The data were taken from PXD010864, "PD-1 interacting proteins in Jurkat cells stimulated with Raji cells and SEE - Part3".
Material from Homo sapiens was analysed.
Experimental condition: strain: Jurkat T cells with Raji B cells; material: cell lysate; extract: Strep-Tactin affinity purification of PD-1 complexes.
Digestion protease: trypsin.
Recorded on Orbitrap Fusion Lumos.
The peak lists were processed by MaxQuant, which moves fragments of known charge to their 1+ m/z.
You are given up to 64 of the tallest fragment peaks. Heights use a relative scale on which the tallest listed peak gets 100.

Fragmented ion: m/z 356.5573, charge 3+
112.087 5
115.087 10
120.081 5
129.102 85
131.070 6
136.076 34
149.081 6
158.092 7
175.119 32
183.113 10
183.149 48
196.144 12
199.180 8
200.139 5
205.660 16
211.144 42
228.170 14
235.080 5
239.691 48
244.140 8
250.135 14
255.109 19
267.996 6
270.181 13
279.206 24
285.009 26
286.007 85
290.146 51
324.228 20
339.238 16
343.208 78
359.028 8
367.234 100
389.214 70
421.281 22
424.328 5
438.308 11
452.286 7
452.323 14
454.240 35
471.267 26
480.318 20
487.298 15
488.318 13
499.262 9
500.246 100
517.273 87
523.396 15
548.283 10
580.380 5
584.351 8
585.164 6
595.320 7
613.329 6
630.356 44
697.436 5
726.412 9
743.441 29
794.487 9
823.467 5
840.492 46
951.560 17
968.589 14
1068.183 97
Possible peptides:
1. VKPLLQVS[+27.9949]R 90%
Calculated mass: 1066.6499 Da
Matched intensity: 42%
Backbone bonds with an ion: 8 of 8
From protein: Myosin-9 (MYH9, P35579)
Organism: Homo sapiens
Neutral mass: 1066.650 Da
Order taken from the database: none
Annotation: 112.09 is R-NH3 immonium; 158.09 is y1-NH3; 175.12 is y1; 211.14 is b2-NH3; 228.17 is b2; 250.14 is y4-H2O++; 290.15 is y2; 324.23 is int(PLL); 339.24 is int(KPL); 389.21 is y3; 421.28 is b4-NH3; 438.31 is b4; 452.29 is int(PLLQ); 452.32 is int(KPLL); 499.26 is y4-H2O; 500.25 is y4-NH3; 517.27 is y4; 613.33 is y5-NH3; 630.36 is y5; 726.41 is y6-NH3; 743.44 is y6; 823.47 is y7-NH3; 840.49 is y7; 951.56 is y8-NH3; 968.59 is y8